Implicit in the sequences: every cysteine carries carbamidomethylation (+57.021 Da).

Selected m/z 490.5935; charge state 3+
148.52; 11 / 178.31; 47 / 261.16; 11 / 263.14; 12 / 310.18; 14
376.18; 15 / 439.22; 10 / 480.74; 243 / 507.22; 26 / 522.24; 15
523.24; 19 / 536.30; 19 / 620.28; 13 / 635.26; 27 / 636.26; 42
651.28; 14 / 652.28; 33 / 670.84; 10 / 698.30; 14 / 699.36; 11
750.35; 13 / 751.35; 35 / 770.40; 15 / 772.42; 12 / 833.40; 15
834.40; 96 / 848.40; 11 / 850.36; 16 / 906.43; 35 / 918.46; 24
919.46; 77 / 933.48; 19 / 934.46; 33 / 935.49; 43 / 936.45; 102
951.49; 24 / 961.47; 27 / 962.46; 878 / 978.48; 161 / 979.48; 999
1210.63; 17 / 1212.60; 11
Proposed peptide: DKEPLTAYNYKK
Confidence: good, 90%
Mass error: +1.7 ppm; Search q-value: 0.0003; Source protein: Multiple inositol polyphosphate phosphatase 1 (MINPP1, Q9UNW1); Location: 386-397; Order not shown by the fragments: D1-K2, E3-T6, N9-Y10
Fragment assignments: 536.30: z4, 699.36: z5, 770.40: z6, 1210.63: z10, 918.46: b8, 261.16: c2, 772.42: c7, 935.49: c8, 1212.60: c10, 670.84: c11 2+

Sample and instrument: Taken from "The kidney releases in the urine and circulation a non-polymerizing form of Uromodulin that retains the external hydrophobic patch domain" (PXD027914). Taxonomy: Homo sapiens. Sample conditions: method: Orbitrap Fusion Lumos, trypsin digest, EThcD. Proteins were proteolysed with trypsin. How were the ions fragmented? By EThcD.